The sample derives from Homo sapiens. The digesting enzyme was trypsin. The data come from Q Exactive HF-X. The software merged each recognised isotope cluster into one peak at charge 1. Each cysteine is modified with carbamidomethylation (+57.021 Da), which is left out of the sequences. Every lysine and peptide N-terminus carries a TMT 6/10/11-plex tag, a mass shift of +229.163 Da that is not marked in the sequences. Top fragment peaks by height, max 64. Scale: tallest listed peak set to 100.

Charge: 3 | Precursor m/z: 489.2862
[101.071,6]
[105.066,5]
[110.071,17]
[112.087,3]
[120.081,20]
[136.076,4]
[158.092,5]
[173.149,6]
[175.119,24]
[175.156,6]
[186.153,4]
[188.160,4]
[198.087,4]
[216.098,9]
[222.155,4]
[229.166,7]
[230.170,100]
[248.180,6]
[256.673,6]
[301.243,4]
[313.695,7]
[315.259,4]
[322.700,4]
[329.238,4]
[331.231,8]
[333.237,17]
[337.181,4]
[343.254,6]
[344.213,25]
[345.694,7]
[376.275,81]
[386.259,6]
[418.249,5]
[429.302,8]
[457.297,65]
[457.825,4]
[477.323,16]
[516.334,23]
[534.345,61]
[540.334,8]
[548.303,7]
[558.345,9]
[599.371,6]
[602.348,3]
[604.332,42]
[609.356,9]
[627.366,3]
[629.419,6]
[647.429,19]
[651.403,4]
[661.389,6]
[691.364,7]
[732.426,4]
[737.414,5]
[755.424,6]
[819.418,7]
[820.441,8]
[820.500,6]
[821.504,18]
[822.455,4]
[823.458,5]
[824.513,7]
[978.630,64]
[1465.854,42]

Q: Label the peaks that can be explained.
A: 376.275 [y1], 477.323 [y2], 534.345 [y3], 647.429 [y4], 344.213 [b1], 457.297 [b2], 604.332 [b3], 691.364 [b4], 819.418 [b5], 516.334 [y3-18], 629.419 [y4-18], 540.334 [b3-64], 627.366 [b4-64], 755.424 [b5-64], 429.302 [a2], 1465.854 [prec], 198.087 [int. SQ-18], 216.098 [int. SQ], 101.071 [imm(Q)], 230.170 [cleaved tag]

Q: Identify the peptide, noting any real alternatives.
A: {"NLM(+15.99)SQLGTK": 0.99}

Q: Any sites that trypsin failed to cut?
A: Zero missed sites.

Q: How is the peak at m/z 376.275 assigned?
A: The signal at m/z 376.275 is annotated y1: the last residue (K), charge 1+.

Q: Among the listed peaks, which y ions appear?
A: y1, y2, y3 and y4.